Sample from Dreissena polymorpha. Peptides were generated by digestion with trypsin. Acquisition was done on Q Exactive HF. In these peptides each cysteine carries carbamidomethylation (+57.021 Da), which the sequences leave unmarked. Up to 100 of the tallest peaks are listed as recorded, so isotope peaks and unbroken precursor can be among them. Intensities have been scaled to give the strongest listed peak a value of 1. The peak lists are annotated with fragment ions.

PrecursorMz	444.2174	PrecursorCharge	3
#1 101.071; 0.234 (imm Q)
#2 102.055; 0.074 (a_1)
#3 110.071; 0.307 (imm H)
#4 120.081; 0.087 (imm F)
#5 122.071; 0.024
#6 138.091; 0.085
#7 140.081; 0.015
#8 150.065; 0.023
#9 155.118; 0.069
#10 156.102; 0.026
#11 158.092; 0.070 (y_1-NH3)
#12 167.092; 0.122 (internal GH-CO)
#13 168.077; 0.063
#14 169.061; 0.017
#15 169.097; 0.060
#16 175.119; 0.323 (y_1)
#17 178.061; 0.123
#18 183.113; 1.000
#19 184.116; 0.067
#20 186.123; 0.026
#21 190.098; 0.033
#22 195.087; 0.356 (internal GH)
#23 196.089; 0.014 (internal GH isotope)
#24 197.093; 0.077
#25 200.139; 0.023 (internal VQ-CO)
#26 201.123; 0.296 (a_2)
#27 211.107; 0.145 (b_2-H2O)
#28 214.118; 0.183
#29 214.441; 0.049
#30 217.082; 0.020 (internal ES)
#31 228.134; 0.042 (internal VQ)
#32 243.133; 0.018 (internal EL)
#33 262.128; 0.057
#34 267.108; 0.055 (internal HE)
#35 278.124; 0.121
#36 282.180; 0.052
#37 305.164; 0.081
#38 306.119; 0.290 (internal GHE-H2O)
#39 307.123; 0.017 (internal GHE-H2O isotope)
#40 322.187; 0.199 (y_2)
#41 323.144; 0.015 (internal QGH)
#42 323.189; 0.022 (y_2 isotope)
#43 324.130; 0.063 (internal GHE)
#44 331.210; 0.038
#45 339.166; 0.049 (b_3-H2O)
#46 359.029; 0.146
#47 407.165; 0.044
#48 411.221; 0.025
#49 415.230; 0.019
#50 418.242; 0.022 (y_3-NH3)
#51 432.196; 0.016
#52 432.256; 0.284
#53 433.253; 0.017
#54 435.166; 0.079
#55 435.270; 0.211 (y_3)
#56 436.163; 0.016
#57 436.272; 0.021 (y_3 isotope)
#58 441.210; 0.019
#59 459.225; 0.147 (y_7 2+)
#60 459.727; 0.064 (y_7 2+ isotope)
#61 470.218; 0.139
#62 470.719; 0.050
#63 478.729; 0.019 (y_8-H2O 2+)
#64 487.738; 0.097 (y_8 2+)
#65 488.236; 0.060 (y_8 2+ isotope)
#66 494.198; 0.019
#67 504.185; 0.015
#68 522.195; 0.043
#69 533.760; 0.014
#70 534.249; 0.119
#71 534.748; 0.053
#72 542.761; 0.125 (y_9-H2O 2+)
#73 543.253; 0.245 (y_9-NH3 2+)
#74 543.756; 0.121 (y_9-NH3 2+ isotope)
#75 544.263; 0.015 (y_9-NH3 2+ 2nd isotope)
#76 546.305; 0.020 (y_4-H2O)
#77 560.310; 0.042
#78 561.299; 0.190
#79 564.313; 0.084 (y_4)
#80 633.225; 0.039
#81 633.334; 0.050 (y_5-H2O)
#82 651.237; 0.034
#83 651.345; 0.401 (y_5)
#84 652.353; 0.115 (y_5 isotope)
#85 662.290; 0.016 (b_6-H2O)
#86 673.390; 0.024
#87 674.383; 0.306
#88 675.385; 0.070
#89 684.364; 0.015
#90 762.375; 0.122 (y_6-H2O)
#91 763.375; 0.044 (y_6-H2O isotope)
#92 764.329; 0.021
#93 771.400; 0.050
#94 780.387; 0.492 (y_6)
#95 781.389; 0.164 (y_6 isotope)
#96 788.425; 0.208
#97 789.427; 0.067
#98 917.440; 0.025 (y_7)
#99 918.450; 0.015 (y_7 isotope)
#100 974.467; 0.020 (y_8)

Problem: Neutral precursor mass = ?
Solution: That works out to 1329.630 Da: (m/z − 1.00728) × 3.

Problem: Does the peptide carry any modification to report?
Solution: None.

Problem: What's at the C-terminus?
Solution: R = arginine.

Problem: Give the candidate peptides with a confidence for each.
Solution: EVQGHESELFR
Match probability: 99%
Runners-up: none
Apparently also in the isolation window: VNLETGVR, 2+, precursor 444.25. Ions: b_2 214.12, y_3 331.21, y_4 432.26, y_5 561.30, y_6 674.38, y_7 788.43